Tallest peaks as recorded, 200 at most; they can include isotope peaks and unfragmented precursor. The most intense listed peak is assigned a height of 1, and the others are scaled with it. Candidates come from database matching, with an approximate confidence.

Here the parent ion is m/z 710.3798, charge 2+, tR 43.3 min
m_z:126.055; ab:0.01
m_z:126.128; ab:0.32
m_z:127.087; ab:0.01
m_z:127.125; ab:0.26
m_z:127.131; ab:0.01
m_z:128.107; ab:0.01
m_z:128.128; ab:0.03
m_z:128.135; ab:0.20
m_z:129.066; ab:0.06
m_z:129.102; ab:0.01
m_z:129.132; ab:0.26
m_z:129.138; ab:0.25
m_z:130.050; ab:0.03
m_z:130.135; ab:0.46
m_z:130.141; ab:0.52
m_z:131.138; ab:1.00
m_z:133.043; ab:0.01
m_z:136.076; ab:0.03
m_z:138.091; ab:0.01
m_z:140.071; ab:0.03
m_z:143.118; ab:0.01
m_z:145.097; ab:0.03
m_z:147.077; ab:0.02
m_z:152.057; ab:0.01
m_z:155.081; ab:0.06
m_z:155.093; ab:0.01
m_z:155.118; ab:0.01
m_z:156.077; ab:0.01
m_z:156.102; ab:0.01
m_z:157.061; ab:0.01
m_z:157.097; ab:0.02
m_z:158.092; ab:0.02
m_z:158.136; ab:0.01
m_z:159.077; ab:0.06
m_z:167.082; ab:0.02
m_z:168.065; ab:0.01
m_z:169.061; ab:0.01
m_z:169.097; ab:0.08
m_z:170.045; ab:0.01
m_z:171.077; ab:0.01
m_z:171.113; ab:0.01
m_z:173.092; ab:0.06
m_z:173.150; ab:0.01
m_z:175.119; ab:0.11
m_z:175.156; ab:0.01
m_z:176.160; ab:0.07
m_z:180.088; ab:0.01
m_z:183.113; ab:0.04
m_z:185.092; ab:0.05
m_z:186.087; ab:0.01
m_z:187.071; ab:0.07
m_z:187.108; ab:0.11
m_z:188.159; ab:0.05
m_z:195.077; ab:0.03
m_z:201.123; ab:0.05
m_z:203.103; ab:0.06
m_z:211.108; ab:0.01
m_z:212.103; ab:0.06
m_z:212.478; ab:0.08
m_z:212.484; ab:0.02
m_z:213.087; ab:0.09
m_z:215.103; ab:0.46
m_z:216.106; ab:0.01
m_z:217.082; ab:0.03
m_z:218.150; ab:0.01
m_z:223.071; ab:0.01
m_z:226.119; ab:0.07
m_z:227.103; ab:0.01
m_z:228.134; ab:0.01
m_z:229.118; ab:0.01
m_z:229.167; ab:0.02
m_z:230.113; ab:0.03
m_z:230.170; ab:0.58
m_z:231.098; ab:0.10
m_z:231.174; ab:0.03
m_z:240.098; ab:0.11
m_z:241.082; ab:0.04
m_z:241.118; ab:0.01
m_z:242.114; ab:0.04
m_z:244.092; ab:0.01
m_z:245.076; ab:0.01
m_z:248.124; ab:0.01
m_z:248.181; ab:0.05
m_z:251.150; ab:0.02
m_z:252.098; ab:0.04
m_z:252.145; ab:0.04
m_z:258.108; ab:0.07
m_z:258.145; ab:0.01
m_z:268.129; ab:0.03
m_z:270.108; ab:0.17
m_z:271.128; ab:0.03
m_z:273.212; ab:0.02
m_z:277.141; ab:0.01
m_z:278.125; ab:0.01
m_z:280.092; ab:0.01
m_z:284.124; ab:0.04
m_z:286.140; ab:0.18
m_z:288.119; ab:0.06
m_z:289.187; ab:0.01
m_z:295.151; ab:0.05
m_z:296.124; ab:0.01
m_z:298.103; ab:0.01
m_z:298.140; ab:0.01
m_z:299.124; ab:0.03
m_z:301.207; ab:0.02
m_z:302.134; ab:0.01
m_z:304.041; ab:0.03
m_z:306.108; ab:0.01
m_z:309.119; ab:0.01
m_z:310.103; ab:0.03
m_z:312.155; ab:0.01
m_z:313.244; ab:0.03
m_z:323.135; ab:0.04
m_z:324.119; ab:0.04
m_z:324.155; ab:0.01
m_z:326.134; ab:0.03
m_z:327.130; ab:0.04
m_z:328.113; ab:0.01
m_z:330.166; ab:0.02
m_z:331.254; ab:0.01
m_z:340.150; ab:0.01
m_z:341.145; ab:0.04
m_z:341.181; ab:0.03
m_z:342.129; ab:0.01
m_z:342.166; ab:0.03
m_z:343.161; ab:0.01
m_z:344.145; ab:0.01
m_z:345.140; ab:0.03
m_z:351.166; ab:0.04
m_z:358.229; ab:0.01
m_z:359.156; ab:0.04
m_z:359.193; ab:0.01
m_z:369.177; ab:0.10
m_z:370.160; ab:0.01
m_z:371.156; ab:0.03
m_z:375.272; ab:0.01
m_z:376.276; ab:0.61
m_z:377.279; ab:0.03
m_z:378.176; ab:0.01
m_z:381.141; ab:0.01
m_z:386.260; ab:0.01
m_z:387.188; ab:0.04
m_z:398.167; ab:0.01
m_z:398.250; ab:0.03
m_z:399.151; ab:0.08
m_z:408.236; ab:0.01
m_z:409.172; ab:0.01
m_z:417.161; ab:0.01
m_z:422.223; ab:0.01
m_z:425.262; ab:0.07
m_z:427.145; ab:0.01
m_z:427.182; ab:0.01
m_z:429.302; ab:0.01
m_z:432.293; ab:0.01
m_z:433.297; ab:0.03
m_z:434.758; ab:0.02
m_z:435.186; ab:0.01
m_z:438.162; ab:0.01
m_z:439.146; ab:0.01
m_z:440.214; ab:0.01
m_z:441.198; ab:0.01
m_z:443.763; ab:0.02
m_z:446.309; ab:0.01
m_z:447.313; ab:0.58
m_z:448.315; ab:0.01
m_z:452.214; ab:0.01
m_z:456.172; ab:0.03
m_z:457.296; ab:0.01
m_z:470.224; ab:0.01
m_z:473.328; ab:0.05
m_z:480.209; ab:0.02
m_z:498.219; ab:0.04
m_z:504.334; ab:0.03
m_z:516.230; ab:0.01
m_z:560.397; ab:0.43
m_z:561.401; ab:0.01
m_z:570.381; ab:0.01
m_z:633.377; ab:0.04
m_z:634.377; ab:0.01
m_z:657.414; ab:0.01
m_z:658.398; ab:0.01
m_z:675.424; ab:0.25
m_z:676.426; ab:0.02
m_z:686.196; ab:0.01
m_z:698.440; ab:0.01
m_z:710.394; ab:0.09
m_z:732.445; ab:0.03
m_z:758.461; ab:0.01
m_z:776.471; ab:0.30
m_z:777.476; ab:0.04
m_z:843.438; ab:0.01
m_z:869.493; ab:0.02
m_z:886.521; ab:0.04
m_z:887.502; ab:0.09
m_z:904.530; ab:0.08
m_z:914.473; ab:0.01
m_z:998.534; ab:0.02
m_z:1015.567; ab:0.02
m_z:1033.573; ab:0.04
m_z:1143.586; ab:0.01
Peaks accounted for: 126.128 = reporter ion; 127.125 = reporter ion; 127.131 = reporter ion; 128.128 = reporter ion; 128.135 = reporter ion; 129.132 = reporter ion; 129.138 = reporter ion; 130.135 = reporter ion; 130.141 = reporter ion; 131.138 = reporter ion; 145.097 = int. AT-CO; 155.081 = int. AT-H2O; 159.077 = int. DA-CO; 173.092 = int. AT; 187.071 = int. DA; 187.108 = a2; 201.123 = int. DL-CO; 203.103 = int. TE-CO; 212.103 = int. QT-H2O; 213.087 = int. TE-H2O; 215.103 = b2; 216.106 = b2 M+1; 217.082 = int. TD; 229.118 = int. DL; 230.113 = int. QT; 230.170 = cleaved tag; 231.098 = int. TE; 231.174 = cleaved tag M+1; 240.098 = int. EQ-H2O; 258.108 = int. EQ; 258.145 = a3; 268.129 = b3-H2O; 270.108 = int. DAT-H2O; 284.124 = int. ATE-H2O; 286.140 = b3; 288.119 = int. DAT; 302.134 = int. ATE; 312.155 = int. TDL-H2O; 327.130 = int. QTD-H2O; 330.166 = int. TDL; 341.145 = int. TEQ-H2O; 345.140 = int. QTD; 359.156 = int. TEQ; 359.193 = a4; 369.177 = b4-H2O; 376.276 = y1; 377.279 = y1 M+1; 387.188 = b4; 417.161 = int. DATE; 429.302 = y2-H2O; 443.763 = y6-H2O 2+; 447.313 = y2; 448.315 = y2 M+1; 498.219 = b5-H2O; 516.230 = b5; 560.397 = y3; 561.401 = y3 M+1; 657.414 = y4-H2O; 658.398 = y4-NH3; 675.424 = y4; 676.426 = y4 M+1; 758.461 = y5-H2O; 776.471 = y5; 777.476 = y5 M+1; 886.521 = y6-H2O; 887.502 = y6-NH3; 904.530 = y6; 1015.567 = y7-H2O; 1033.573 = y7
Assignment: VDATEQTDLAK(+229.16) (almost certain, 99%)
Modified residues: a TMT 6/10/11-plex tag on K11
Elemental formula: C57[13C]4H103N14[15N]O23
Calculated monoisotopic mass: 1418.7456 Da
Matched intensity: 76%
Bonds covered: 9 of 10
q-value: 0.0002
Taxon: Mus musculus
Order taken from the database: V1-D2

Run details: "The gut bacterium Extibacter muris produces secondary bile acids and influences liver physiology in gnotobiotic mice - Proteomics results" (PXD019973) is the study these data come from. The sample was prepared from Mus musculus. The sample: material: liver. Protein cleavage by trypsin. Acquisition instrument: Q Exactive HF.